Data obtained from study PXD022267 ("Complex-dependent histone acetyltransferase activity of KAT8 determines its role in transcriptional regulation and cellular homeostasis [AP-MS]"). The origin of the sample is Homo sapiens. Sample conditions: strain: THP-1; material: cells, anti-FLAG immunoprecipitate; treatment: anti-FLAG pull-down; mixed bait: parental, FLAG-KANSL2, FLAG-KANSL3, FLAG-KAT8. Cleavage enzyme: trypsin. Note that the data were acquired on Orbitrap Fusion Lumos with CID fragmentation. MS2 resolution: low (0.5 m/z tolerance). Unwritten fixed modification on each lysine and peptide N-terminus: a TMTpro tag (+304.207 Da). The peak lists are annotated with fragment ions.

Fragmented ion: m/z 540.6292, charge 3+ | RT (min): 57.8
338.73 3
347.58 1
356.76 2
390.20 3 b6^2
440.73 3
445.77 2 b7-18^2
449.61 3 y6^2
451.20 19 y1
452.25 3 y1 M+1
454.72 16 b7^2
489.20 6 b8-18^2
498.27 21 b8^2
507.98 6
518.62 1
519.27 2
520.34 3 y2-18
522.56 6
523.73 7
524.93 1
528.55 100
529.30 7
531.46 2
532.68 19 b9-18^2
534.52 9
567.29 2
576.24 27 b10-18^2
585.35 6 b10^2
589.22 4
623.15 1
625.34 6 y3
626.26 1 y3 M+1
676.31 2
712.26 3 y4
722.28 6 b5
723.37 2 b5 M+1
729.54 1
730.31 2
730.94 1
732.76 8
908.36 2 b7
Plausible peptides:
- SSGSVGESSSK: very strong, 99%
Mods: only the fixed ones; Calculated mass: 1618.8659 Da; Error: -0.1 ppm; Intensity explained: 47%; Cleavages seen: 5 of 10; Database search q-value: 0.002; Protein match: Keratin, type I cytoskeletal 10 (KRT10, P13645); Location: 570-580; Species: Homo sapiens; Termini: one end was not made by the enzyme; Stretches of unproven order: S1-V5